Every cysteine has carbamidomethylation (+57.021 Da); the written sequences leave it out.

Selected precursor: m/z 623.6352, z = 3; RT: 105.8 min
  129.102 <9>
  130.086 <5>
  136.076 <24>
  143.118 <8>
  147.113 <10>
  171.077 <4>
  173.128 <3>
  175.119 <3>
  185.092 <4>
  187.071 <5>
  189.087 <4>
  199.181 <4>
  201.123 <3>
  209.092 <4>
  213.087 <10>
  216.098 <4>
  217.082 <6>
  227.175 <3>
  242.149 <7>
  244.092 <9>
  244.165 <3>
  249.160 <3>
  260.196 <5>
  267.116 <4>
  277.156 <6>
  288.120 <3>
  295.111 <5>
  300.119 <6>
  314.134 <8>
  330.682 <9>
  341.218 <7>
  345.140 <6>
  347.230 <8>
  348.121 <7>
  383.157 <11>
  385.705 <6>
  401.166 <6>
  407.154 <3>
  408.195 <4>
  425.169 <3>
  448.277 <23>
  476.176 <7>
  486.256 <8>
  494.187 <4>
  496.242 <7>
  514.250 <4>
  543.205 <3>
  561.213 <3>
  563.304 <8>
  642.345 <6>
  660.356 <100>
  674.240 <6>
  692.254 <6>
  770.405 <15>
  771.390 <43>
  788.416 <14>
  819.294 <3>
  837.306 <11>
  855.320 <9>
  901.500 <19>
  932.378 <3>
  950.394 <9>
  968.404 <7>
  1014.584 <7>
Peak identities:
- 129.102: y_1-H2O
- 130.086: y_1-NH3
- 136.076: imm Y
- 147.113: y_1
- 171.077: TS-H2O internal
- 173.128: SI-CO internal
- 185.092: PD-CO internal
- 187.071: GE internal
- 189.087: TS internal
- 199.181: LI-CO internal
- 201.123: SI internal
- 213.087: PD internal
- 216.098: a_3
- 217.082: SE internal
- 227.175: LI internal
- 242.149: IQ internal
- 244.092: b_3
- 249.160: YL-CO internal
- 260.196: y_2
- 267.116: MY-CO internal
- 277.156: YL internal
- 288.120: GET internal
- 295.111: MY internal
- 314.134: PDT internal
- 330.682: y_6²⁺
- 345.140: b_4
- 347.230: y_3
- 348.121: SEM internal
- 385.705: y_7-H2O²⁺
- 401.166: PDTS internal
- 408.195: MYL internal
- 448.277: y_4
- 514.250: PDTSI internal
- 543.205: b_6-H2O
- 561.213: b_6
- 563.304: y_5
- 642.345: y_6-H2O
- 660.356: y_6
- 674.240: b_7-H2O
- 692.254: b_7
- 770.405: y_7-H2O
- 771.390: y_7-NH3
- 788.416: y_7
- 837.306: b_8-H2O
- 855.320: b_8
- 901.500: y_8
- 950.394: b_9-H2O
- 968.404: b_9
- 1014.584: y_9
Candidate: GGETSEMYLIQPDTSIK
Chance of being right: 0.99
Modified residues: none | Calculated monoisotopic mass: 1867.8873 Da | Matched intensity: 86% | Protein match: Fibrinogen beta chain (Fgb, Q8K0E8) | Protein's organism: Mus musculus | Observed mass: 1867.884 Da

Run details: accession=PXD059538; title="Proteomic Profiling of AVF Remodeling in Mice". The biological source of the sample is Mus musculus. Recorded for this sample: material: inferior vena cava tissue; time: postoperative day 7. Enzymatic digestion was performed using trypsin. The spectra were recorded on Q Exactive HF.